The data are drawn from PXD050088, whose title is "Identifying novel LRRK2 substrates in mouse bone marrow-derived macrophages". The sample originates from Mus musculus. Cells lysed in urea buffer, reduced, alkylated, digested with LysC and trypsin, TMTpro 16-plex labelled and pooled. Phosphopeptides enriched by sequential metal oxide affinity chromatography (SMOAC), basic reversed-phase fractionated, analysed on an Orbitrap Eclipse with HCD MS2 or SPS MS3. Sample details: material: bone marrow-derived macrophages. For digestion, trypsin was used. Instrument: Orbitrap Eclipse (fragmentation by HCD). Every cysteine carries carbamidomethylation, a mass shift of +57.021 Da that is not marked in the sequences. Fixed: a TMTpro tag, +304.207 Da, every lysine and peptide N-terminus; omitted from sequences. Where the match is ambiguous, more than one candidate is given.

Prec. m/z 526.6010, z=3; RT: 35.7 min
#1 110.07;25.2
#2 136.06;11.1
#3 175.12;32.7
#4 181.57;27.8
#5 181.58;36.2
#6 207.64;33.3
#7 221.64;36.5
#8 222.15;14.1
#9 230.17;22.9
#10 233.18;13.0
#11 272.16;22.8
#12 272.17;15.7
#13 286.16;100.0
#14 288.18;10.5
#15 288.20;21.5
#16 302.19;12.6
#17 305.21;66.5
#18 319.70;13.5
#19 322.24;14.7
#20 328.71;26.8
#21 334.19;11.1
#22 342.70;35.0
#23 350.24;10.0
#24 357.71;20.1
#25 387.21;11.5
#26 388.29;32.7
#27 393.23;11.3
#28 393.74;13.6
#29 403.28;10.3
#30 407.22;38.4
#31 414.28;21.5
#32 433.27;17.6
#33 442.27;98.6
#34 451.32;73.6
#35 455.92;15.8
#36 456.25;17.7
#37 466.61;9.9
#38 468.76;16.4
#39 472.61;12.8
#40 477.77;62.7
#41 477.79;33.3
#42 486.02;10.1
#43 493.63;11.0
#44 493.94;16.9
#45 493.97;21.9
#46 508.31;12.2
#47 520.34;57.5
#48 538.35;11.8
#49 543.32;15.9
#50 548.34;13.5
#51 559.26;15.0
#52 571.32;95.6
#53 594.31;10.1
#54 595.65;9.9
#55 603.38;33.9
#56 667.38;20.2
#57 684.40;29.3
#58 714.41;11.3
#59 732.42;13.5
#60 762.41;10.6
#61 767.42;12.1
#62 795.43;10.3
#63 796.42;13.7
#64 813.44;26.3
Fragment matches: 451.32 (y1 +K) | 442.27 (b1 +H) | 221.64 (b1 2+) | 571.32 (b2 +E) | 286.16 (b2 2+) | 684.40 (b3 +L) | 342.70 (b3 2+) | 813.44 (b4 +E) | 407.22 (b4 2+) | 520.34 (y2-H3PO4) | 667.38 (y3-H3PO4) | 334.19 (y3-H3PO4 2+) | 796.42 (y4-H3PO4) | 795.43 (b4-H2O) | 414.28 (a1) | 543.32 (a2) | 493.94 (parent-H3PO4 3+) | 110.07 (imm H) | 305.21 (cleaved tag)
ID: HELEM(ox)S(ph)K, very strong, 99%
Modified residues: oxidation on M5 and phosphorylation on S6 | Molecular formula: C52[13C]14H111N12[15N]4O23PS | Calculated monoisotopic mass: 1576.7817 Da | Precursor error: -0.4 ppm | Intensity explained: 49% | Bonds covered: 5 of 6 | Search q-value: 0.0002 | Neutral mass: 1576.781 Da